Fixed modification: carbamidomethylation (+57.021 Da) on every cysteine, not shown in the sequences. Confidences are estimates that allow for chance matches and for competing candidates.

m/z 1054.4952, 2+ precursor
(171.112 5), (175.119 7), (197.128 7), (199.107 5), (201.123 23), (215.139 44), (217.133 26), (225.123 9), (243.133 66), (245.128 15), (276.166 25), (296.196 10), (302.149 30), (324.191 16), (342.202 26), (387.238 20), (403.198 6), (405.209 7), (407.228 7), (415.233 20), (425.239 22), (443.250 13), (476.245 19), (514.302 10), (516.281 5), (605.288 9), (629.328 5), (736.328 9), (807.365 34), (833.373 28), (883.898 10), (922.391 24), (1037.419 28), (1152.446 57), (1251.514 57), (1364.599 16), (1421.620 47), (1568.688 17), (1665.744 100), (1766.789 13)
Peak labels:
int(GL) 171.112
y1+ 175.119
int(TP) 199.107
int(VT) 201.123
a2+ 215.139
int(PF-CO) 217.133
b2-H2O+ 225.123
b2+ 243.133
int(PF) 245.128
y2+ 276.166
int(PFG) 302.149
b3-H2O+ 324.191
b3+ 342.202
int(TPFG) 403.198
y3+ 405.209
int(PFGL) 415.233
b4-H2O+ 425.239
b4+ 443.250
y4+ 476.245
int(PFGLV) 514.302
y5+ 605.288
int(PFGLVD) 629.328
y6+ 736.328
y7+ 807.365
y15++ 833.373
y16++ 883.898
y8+ 922.391
y9+ 1037.419
y10+ 1152.446
y11+ 1251.514
y12+ 1364.599
y13+ 1421.620
y14+ 1568.688
y15+ 1665.744
y16+ 1766.789
Potential peptides:
* ELVTPFGLVDDDAMEAETR: 99%
Modifications: none | Calculated mass: 2106.9780 Da | Precursor mass error: -1.0 ppm | Backbone bonds with an ion: 17 of 18 | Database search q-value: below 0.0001 | Source protein: Xylose ABC transporter, ATP-binding protein (xylG, Q5LV39) | Precursor neutral mass: 2106.976 Da

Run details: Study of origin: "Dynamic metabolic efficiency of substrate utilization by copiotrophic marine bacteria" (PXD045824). Species listed for the study: Alteromonas macleodii and Ruegeria pomeroyi DSS-3. Conditions of this sample: strain: DSS-3; material: cells; medium: glucose + acetate. Enzyme: trypsin. MS used: Orbitrap Fusion.